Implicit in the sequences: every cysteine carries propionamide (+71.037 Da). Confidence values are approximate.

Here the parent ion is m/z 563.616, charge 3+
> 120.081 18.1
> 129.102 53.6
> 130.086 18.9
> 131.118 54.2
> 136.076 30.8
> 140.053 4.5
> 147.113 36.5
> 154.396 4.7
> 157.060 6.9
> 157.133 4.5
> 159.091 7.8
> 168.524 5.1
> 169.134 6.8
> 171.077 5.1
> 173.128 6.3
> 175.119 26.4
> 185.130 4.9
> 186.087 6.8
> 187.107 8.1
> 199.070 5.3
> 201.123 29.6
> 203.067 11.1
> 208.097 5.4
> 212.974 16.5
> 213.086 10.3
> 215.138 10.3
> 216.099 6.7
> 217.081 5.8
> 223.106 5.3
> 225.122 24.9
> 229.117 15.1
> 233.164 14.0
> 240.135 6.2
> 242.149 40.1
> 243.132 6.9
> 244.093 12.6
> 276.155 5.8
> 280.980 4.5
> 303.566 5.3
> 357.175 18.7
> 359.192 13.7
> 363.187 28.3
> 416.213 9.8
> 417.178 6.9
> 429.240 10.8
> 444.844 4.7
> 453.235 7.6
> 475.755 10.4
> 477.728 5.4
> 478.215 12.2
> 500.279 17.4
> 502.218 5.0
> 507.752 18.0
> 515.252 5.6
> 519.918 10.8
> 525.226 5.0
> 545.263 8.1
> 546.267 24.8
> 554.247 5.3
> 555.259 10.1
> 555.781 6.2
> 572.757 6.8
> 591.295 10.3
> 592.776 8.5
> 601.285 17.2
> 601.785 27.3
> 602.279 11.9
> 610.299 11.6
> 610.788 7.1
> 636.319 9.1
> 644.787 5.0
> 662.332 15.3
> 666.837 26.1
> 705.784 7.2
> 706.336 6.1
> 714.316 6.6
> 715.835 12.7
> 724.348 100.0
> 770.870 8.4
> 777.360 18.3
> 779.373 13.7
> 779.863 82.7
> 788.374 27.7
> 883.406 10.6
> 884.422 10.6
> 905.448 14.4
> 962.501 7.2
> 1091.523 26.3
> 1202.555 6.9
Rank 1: LQDIQGEKDALDSEK (0.99)
Modifications: none | Molecular formula: C70H117N19O29 | Calculated mass: 1687.8265 Da | Matched intensity: 59% | Backbone bonds with an ion: 13 of 14 | Source protein: Diaphanous related formin 1 (DIAPH1, A0ABI0NVG4) | Location: 512-526 | Taxon: Bos taurus | Observed mass: 1687.826 Da | Order taken from the database: G6-E7
Fragment matches:
724.348 y13++
779.863 y14-NH3++
129.102 y1-H2O
242.149 b2
147.113 y1
201.123 int DI-CO
363.187 y3
788.374 y14++
601.785 y11-NH3++
1091.523 y10
666.837 y12++
225.122 b2-NH3
546.267 y10++
130.086 y1-NH3
357.175 b3
777.360 y7
601.285 y11-H2O++
662.332 y6
229.117 int DI
905.448 y8
779.373 y14-H2O++
715.835 y13-NH3++
244.093 int QD
478.215 y4
610.299 y11++
203.067 int DS
591.295 y5
453.235 y8++
1202.555 y11-NH3
186.087 int QG
216.099 int QD-CO
276.155 y2
217.081 int SE
199.070 int SE-H2O

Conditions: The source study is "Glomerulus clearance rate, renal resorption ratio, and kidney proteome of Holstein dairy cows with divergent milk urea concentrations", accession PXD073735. The sample is from Bos taurus. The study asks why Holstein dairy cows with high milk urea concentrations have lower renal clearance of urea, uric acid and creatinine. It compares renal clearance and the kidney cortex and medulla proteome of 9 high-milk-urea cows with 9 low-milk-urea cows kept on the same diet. Sample details: strain: German Holstein; material: kidney cortex and medulla; medium: total mixed ration, 15% crude protein. Protein cleavage by trypsin. Mass spectrometer: Q Exactive HF.